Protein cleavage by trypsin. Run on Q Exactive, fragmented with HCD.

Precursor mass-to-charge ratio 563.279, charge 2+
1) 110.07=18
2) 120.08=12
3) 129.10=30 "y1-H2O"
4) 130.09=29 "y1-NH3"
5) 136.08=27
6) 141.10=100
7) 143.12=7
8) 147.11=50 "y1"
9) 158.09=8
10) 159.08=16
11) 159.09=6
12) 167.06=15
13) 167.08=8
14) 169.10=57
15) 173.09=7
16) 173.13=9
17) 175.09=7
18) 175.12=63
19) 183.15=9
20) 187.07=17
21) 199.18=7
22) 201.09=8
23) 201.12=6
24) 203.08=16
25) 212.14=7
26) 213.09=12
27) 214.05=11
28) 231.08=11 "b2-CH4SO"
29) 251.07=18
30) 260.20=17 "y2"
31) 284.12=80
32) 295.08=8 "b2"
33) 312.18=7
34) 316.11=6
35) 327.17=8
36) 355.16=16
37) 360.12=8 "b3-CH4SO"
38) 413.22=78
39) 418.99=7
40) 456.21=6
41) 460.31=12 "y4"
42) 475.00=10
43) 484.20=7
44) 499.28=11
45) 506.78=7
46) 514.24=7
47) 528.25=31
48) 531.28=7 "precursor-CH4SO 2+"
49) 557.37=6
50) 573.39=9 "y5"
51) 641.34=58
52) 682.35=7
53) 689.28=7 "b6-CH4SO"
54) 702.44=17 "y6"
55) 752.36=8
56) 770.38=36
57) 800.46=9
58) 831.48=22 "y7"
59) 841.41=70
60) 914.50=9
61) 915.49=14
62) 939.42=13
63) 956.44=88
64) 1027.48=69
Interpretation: M(ox)M(ox)EELSLIK
Estimated confidence: 90%
Modified residues: oxidation on M1 and oxidation on M2 | Elemental formula: C47H84N10O17S2 | Monoisotopic mass: 1124.5457 Da | Cleavages seen: 6 of 8 | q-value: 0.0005 | Neutral mass: 1124.543 Da